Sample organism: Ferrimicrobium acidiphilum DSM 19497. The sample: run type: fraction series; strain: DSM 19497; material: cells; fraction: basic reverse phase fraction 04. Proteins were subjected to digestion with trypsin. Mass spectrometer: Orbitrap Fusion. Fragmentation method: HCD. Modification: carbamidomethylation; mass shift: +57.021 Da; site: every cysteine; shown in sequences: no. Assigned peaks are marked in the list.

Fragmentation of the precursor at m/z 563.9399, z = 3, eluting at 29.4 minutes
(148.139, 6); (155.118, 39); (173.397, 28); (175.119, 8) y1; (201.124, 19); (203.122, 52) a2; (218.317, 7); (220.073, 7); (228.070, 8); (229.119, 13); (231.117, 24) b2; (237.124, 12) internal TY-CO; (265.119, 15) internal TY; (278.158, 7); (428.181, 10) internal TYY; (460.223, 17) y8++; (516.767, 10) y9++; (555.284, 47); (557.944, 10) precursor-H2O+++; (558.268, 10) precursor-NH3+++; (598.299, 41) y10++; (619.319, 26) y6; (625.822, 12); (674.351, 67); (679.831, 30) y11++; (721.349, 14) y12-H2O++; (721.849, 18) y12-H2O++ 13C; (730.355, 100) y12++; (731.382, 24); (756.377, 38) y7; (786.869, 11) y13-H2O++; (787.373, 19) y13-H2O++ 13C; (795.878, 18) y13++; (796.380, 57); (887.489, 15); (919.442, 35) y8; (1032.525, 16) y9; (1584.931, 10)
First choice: VMTYYLYHTTNAGR (0.99)
Chemical formula: C76H112N20O22S | Monoisotopic mass: 1688.7981 Da | Bonds covered: 9 of 13 | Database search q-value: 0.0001 | Source protein: Ycf48-like protein (hcf1364, A0A0D8FQT2) | Residues: 517-530 | Species: Ferrimicrobium acidiphilum | Observed mass: 1688.798 Da | Residues whose order the peaks leave open: T9-G13